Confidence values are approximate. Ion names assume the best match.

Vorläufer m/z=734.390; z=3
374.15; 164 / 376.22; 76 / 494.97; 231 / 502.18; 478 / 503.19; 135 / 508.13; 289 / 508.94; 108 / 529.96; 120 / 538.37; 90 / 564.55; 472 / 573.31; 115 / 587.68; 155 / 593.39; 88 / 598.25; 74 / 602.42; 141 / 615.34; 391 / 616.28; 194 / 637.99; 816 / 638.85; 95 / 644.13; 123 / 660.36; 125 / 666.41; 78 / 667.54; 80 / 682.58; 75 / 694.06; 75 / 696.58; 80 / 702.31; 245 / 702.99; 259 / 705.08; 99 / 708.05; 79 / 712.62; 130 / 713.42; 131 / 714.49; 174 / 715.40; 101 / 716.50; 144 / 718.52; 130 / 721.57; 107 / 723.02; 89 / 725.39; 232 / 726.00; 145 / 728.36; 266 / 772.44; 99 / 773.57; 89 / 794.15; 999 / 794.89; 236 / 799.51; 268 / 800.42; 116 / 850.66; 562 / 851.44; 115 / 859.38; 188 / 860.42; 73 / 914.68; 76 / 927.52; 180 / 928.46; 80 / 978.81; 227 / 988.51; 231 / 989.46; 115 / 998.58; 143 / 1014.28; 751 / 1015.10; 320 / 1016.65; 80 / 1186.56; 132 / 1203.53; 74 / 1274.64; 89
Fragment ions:
374.15,y3
502.18,y4
503.19,y4 isotope
573.31,b3
593.39,b9-H2O 2+
602.42,b9 2+
615.34,y5
616.28,y5 isotope
637.99,b10 2+
660.36,b4
702.31,b11 2+
713.42,b5-H2O
728.36,y6
794.15,b13 2+
799.51,y7
800.42,y7 isotope
850.66,b14 2+
859.38,b6
860.42,b6 isotope
914.68,b15 2+
927.52,y8
928.46,y8 isotope
978.81,b16 2+
988.51,b7
989.46,b7 isotope
998.58,y9
1014.28,b17 2+
1203.53,b9
1274.64,b10
Possible sequences:
1. [+229.1629]-PM[+15.9949]VSAQESQAQAILQQAR - moderate
2. [+229.1629]-P[+15.9949]MVSAQESQAQAILQQAR - very low
These differ only in where the modification sits.

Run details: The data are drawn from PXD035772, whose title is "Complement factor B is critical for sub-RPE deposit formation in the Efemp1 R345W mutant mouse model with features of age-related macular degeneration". The material is from Mus musculus. The proteins underwent trypsin digestion. Precursors were fragmented using CID; instrument: Orbitrap Fusion Lumos. MS2 resolution: low (0.5 m/z tolerance).